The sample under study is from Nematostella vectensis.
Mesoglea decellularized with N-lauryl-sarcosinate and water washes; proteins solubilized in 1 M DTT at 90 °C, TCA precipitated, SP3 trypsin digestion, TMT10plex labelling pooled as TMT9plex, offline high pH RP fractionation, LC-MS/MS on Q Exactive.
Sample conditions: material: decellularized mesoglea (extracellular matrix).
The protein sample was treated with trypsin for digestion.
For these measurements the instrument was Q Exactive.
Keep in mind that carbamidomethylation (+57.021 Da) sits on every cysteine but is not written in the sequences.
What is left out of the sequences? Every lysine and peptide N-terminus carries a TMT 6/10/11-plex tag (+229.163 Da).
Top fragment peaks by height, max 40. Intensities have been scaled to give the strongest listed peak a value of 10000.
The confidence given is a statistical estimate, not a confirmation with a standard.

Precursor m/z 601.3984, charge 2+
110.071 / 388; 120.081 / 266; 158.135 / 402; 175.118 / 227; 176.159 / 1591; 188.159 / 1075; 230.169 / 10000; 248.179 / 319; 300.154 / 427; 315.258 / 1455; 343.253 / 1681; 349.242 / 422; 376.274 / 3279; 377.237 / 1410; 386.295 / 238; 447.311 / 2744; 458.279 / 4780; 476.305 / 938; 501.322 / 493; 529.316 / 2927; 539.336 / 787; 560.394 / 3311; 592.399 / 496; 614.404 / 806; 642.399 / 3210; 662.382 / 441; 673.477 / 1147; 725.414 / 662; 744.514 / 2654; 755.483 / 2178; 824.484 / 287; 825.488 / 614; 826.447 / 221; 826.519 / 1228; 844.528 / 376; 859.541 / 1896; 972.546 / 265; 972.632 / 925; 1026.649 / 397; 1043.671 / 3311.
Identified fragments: y1+ +K at 376.274, y2+ +A at 447.311, y3+ +L at 560.394, y4+ +I at 673.477, y5+ +A at 744.514, y6+ +D at 859.541, b1+ +I at 343.253, b2+ +D at 458.279, b3+ +A at 529.316, b4+ +I at 642.399, b5+ +L at 755.483, b6+ +A at 826.519, a1+ at 315.258, a3+ at 501.322, a4+ at 614.404, int. DAI at 300.154, tag ion at 230.169
Candidates:
* IDAILAK [tentative]
* LDAILAK [tentative]
Leucine and isoleucine cannot be told apart here.
Precursor neutral mass: 1200.782 Da